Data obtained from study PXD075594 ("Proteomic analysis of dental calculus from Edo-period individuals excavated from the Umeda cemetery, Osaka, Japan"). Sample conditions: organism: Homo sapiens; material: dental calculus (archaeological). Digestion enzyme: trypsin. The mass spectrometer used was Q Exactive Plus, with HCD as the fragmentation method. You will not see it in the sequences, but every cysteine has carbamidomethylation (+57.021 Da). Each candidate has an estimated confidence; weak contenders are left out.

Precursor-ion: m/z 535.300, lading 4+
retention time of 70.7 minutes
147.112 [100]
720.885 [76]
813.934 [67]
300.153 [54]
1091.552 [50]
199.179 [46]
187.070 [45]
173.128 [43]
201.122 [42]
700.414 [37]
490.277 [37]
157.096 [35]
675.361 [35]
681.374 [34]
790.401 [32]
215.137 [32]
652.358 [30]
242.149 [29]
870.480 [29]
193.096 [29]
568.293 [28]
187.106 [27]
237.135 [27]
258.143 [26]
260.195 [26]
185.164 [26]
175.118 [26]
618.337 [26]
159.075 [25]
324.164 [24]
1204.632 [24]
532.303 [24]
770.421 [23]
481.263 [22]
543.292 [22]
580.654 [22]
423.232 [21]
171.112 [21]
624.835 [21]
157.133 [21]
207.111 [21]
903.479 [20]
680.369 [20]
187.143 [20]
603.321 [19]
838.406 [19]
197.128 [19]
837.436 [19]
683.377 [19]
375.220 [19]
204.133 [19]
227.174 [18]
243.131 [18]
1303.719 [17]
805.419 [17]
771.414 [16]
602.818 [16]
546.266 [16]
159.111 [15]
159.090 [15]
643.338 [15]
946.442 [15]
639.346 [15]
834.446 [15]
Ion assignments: y(1)+ at 147.112, b(2)+ at 157.096, a(3)+ at 258.143, int GEL at 300.153, int SVH at 324.164, y(3)+ at 375.220, int SVHV at 423.232, y(15)+++ at 580.654, y(10)++ at 602.818, y(10)++ 13C at 603.321, y(11)++ at 652.358, y(18)+++ at 680.369, y(12)++ at 720.885, y(13)++ at 770.421, y(14)-NH3++ at 805.419, y(14)++ at 813.934, y(7)+ at 838.406, y(15)++ at 870.480, y(9)+ at 1091.552, y(10)+ at 1204.632, y(11)+ at 1303.719
Best candidate: VGELISVHVIPRPHNDVEK - 0.99
Mods: none; Theoretical neutral mass: 2137.1644 Da; Intensity explained: 40%; Bonds covered: 12 of 18; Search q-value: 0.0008; Observed mass: 2137.171 Da